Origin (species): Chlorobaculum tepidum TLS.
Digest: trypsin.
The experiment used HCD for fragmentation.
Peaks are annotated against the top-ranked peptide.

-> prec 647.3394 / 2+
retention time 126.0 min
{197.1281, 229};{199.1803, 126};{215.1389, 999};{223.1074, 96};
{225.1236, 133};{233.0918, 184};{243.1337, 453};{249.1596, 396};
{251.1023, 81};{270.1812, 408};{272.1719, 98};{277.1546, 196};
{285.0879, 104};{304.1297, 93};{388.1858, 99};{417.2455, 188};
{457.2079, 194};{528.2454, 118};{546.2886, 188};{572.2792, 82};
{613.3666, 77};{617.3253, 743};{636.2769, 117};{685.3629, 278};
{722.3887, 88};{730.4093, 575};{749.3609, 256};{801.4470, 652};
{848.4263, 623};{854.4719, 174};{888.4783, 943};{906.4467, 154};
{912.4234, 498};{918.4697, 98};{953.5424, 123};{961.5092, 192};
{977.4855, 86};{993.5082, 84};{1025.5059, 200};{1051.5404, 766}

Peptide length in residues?
11 residues long.

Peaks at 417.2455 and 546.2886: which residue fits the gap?
The residue mass of glutamate (E) is 129.0426, which matches the gap of 129.0431.

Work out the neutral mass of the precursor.
Neutral mass: 1292.664 Da; formula: (m/z − 1.00728) × 2.

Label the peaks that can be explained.
417.2455  y3 +LER
546.2886  y4 +E
617.3253  y5 +A
730.4093  y6 +I
801.4470  y7 +A
888.4783  y8 +S
1051.5404  y9 +Y
243.1337  b2 +EL
225.1236  b2-H2O
388.1858  b3-H2O
215.1389  a2
223.1074  YS-CO internal
233.0918  YS-H2O internal
249.1596  LY-CO internal
251.1023  YS internal
277.1546  LY internal

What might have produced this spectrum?
ELYSAIAELER, 99%

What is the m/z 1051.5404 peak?
At m/z 1051.5404: y9, corresponding to the last 9 residues (YSAIAELER), charge 1+.

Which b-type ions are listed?
b2.

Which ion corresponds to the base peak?
m/z 215.1389 corresponds to a2, i.e. the first 2 residues (EL), charge 1+, minus CO.

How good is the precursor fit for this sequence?
Expected m/z 647.3379; deviation +2.3 ppm.